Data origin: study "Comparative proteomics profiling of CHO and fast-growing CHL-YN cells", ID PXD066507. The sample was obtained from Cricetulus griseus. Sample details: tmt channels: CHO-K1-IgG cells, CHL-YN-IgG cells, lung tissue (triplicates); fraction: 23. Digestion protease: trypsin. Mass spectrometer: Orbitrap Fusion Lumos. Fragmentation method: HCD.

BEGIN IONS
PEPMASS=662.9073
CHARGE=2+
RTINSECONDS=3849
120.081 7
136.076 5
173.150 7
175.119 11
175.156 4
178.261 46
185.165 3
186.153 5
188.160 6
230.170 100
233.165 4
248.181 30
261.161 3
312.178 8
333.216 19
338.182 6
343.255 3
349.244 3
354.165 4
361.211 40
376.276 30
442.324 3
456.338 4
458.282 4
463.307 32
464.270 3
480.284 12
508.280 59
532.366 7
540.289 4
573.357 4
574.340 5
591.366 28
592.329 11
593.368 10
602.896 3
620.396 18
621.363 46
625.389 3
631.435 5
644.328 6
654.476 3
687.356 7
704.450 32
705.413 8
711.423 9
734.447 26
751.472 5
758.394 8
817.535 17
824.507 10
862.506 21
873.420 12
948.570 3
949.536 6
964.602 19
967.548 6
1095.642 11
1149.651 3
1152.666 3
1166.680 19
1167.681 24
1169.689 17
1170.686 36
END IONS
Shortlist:
1. [+229.1629]-MFILQSK[+229.1629] 99%
Modifications: a TMT 6/10/11-plex tag on the N-terminus and a TMT 6/10/11-plex tag on K7
Formula: C56[13C]8H107N11[15N]2O14S
Calculated mass: 1323.7990 Da
Precursor mass error: +0.8 ppm
Explained intensity: 57%
Backbone bonds with an ion: 6 of 6
Measured neutral mass: 1323.800 Da
Order not shown by the fragments: none
Ions assigned:
- 376.276: y1
- 463.307: y2
- 591.366: y3
- 704.450: y4
- 817.535: y5
- 964.602: y6
- 361.211: b1
- 508.280: b2
- 621.363: b3
- 734.447: b4
- 862.506: b5
- 949.536: b6
- 573.357: y3-H2O
- 574.340: y3-NH3
- 333.216: a1
- 480.284: a2
- 593.368: a3
- 233.165: internal FI-CO
- 261.161: internal FI
- 120.081: imm F
- 230.170: whole tag